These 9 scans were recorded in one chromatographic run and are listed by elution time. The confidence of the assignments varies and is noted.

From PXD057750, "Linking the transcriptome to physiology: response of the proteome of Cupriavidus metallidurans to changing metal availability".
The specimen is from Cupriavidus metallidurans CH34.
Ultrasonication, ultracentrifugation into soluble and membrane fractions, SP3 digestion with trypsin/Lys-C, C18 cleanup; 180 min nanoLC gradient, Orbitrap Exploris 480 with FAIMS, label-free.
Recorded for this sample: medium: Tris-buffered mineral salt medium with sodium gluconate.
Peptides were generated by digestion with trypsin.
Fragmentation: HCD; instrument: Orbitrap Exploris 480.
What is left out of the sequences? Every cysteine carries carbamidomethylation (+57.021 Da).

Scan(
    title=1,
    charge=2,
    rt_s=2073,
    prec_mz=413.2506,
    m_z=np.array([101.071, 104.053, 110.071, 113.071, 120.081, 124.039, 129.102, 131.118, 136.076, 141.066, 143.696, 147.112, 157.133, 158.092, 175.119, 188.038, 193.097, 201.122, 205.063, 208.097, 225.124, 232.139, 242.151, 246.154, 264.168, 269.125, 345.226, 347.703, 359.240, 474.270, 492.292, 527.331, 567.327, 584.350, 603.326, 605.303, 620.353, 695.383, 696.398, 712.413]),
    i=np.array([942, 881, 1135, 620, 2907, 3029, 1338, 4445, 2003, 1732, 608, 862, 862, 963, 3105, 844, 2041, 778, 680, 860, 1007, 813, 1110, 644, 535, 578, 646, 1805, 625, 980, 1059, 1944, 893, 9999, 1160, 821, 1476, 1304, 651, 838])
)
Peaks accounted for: 175.12 y1 +R | 246.15 y2 +A | 359.24 y3 +L | 527.33 y5 +PA | 264.17 y5++ | 584.35 y6 +G | 712.41 y7 +Q | 242.15 b2 +LQ | 158.09 y1-NH3 | 567.33 y6-NH3 | 695.38 y7-NH3 | 225.12 b2-NH3 | 101.07 imm. Q
Likeliest peptide: LQGPALAR
Probability correct: 99%
Intensity explained: 40%

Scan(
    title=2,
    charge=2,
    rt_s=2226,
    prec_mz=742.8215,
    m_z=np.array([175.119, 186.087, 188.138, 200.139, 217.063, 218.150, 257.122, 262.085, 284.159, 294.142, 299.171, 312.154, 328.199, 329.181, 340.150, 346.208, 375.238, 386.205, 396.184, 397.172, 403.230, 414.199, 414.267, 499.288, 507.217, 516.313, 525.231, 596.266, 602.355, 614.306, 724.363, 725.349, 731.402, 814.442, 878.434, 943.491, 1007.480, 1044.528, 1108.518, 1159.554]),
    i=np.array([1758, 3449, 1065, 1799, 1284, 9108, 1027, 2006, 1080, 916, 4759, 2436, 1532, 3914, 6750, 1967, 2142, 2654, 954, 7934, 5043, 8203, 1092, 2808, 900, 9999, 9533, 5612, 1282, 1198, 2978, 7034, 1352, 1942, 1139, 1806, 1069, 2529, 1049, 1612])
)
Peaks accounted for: 175.12 y1 +R | 375.24 y3 +SI | 602.36 y5 +NL | 731.40 y6 +E | 878.43 y7 +M[Oxidation] | 1007.48 y8 +E | 1108.52 y9 +T | 262.09 b2 +M[Oxidation]N | 814.44 y7-CH4SO | 1044.53 y9-CH4SO | 1159.55 y10-CH4SO
Likeliest peptide: M[Oxidation]NDTEM[Oxidation]ENLSIR
Probability correct: 90%
Intensity explained: 14%

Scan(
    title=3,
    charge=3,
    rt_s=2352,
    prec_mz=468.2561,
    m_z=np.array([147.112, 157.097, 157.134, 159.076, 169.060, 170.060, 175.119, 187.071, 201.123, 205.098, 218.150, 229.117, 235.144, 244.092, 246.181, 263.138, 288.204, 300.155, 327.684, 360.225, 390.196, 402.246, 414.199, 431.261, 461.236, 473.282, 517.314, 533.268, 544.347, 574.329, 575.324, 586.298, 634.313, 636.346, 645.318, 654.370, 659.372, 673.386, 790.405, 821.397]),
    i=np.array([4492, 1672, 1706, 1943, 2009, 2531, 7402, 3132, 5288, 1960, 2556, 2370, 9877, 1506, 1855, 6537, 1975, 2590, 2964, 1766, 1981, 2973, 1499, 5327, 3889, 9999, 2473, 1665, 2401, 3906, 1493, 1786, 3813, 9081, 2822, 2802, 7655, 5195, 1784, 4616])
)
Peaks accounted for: 147.11 y1 +K | 246.18 y2 +V | 360.23 y3 +N | 431.26 y4 +A | 544.35 y5 +L | 659.37 y6 +D | 645.32 b7
Likeliest peptide: VKSDGTGVDLANVK
Probability correct: 99%
Intensity explained: 18%

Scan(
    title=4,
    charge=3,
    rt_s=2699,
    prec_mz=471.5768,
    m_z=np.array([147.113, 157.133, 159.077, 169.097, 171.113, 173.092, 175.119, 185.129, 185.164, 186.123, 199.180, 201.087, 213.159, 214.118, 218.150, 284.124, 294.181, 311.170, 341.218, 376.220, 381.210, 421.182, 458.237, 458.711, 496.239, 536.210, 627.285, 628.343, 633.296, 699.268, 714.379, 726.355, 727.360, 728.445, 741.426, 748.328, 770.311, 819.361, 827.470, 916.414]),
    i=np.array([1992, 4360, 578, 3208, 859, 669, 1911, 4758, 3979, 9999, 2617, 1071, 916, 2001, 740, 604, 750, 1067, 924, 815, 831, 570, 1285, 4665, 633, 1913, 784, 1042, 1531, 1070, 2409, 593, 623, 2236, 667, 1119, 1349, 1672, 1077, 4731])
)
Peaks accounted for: 147.11 y1 +K | 218.15 y2 +A | 381.21 y3 +Y | 496.24 y4 +D | 633.30 y5 +H | 748.33 y6 +D | 819.36 y7 +A | 916.41 y8 +P | 458.71 y8++ | 214.12 b2 +NV | 186.12 a2 | 157.13 AL-CO internal | 169.10 PA internal | 171.11 VA internal | 185.13 AL internal | 185.16 LV-CO internal | 213.16 LV internal | 284.12 PAD internal | 421.18 PADH internal | 536.21 PADHD internal | 699.27 PADHDY internal
Likeliest peptide: NVALVPADHDYAK
Probability correct: 99%
Intensity explained: 70%

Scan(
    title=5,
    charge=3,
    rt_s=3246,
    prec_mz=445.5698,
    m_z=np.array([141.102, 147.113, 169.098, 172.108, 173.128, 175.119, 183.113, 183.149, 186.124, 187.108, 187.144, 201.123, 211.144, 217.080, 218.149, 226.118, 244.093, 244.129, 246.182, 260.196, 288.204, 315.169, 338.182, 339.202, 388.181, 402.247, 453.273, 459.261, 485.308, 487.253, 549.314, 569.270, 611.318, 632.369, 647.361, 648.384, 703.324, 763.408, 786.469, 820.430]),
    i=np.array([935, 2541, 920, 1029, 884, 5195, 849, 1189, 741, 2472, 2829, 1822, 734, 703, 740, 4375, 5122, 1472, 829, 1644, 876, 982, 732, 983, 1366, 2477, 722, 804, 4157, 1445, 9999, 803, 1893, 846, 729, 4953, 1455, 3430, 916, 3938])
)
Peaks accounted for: 147.11 y1 +K | 260.20 y2 +L | 485.31 y4 +PQ | 632.37 y5 +F | 244.13 b2 +KD | 388.18 b4 +SG | 487.25 b5 +V | 703.32 b7 +TD | 226.12 b2-H2O | 339.20 PQL internal
Likeliest peptide: KDSGVTDFPQLK
Probability correct: 99%
Intensity explained: 25%

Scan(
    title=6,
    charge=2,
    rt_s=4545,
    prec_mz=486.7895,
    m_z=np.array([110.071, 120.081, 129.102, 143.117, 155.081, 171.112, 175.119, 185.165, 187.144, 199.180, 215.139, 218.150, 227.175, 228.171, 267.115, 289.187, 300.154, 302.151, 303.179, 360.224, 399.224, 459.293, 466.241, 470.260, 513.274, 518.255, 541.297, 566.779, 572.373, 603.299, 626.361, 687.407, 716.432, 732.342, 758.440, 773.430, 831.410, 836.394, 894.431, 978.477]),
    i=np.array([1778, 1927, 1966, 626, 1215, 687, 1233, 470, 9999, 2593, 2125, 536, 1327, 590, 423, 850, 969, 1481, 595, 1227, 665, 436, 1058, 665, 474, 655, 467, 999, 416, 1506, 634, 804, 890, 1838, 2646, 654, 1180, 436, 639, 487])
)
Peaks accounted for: 218.15 y2 +AK | 289.19 y3 +A | 360.22 y4 +A | 459.29 y5 +V | 572.37 y6 +L | 687.41 y7 +D | 758.44 y8 +A | 215.14 b2 +TL | 129.10 y1-H2O | 187.14 a2 | 300.15 LAD internal | 399.22 ADLV internal
Likeliest peptide: TLADLVAAAK
Probability correct: 99%
Intensity explained: 45%
Apparently also in the isolation window: ILTPGFVEHYAGR (3+, m/z 487.26): 175.12 y1 | 227.18 b2 | 303.18 y3 | 466.24 y4 | 603.30 y5 | 732.34 y6 | 831.41 y7 | 978.48 y8

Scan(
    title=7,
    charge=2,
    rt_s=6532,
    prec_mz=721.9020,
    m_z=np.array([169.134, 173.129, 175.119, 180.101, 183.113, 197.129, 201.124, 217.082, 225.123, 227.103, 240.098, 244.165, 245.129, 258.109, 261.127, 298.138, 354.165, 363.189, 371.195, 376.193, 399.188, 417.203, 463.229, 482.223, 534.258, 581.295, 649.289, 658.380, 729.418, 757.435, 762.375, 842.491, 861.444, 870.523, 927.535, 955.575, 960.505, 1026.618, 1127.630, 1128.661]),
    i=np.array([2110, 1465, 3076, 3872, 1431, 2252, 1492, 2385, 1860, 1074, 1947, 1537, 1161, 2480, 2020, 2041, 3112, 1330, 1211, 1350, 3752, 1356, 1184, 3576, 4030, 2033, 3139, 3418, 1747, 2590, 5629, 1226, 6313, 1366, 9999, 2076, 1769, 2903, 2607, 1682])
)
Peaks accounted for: 175.12 y1 +R | 757.44 y6 | 870.52 y7 +I | 927.54 y8 +G | 1026.62 y9 +V | 217.08 b2 +DT | 417.20 b4 +VT | 298.14 b3-H2O | 399.19 b4-H2O
Likeliest peptide: DTVTVGIQNLLNR
Probability correct: 99%
Intensity explained: 29%

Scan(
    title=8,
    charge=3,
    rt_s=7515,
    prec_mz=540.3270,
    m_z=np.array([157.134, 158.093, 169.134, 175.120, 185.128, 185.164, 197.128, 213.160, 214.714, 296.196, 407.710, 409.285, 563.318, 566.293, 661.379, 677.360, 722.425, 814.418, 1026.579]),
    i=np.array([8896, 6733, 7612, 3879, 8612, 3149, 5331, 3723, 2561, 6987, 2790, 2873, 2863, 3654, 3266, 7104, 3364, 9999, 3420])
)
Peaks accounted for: 175.12 y1 +R | 677.36 y7 | 814.42 y8 +H | 407.71 y8++ | 1026.58 y10 +LV | 563.32 y11++ +V | 661.38 y13++ +PV | 185.13 b2 +AL | 158.09 y1-NH3 | 157.13 a2 | 169.13 PV-CO internal | 185.16 VL-CO internal | 197.13 PV internal | 213.16 VL internal | 296.20 PVV internal
Likeliest peptide: ALLPVVLVHSLSTGGR
Probability correct: 90%
Intensity explained: 87%

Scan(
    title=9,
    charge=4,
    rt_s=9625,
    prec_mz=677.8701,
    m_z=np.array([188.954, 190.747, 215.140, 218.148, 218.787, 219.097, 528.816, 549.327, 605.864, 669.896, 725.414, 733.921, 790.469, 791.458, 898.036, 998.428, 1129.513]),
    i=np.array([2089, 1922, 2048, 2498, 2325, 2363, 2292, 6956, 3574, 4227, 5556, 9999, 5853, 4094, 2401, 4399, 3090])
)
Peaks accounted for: 549.33 y10++ | 605.86 y11++ +I | 669.90 y12++ +Q | 733.92 y13++ +Q | 790.47 y14++ +I | 1129.51 b10 | 725.41 y13-NH3++ | 998.43 b9-H2O | 215.14 TL internal
Likeliest peptide: HFLMEEGATLIQQITGVEGLIRPR
Probability correct: 60%